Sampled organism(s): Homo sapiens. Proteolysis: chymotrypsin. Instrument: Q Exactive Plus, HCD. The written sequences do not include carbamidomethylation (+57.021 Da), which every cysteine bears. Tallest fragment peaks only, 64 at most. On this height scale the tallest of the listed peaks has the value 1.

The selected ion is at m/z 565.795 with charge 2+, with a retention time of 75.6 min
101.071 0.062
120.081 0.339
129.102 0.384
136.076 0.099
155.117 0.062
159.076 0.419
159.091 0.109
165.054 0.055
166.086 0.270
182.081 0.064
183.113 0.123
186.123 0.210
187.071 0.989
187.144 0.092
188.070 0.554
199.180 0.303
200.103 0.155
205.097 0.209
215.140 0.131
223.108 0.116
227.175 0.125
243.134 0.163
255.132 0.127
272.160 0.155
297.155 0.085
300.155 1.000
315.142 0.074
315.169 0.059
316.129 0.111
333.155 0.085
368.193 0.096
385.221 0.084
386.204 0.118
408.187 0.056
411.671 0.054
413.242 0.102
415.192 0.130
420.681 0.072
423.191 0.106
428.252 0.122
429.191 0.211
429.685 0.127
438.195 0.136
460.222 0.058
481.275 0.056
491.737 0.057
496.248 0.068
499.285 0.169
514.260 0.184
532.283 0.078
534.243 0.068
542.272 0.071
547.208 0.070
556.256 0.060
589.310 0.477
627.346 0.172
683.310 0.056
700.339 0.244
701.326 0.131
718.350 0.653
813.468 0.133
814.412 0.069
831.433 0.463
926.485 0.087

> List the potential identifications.
DALLEGKAQW - 0.99

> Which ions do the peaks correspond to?
- y1, 205.097
- y2, 333.155
- y4, 532.283
- y5, 589.310
- y6, 718.350
- y7, 831.433
- b2, 187.071
- b3, 300.155
- b4, 413.242
- b9, 926.485
- y2-H2O, 315.142
- y2-NH3, 316.129
- y6-H2O, 700.339
- y6-NH3, 701.326
- y7-NH3, 814.412
- a2, 159.076
- a3, 272.160
- int(GK), 186.123
- int(LL-CO), 199.180
- int(AQ), 200.103
- int(LE-CO), 215.140
- int(LL), 227.175
- int(LE), 243.134
- int(GKAQ), 385.221
- int(EGKA), 386.204
- int(LEGK), 428.252
- imm Q, 101.071
- imm W, 159.091

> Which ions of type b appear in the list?
b2, b3, b4 and b9.

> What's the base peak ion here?
Identity of m/z 300.155: b3 - the first 3 residues (DAL), charge 1+.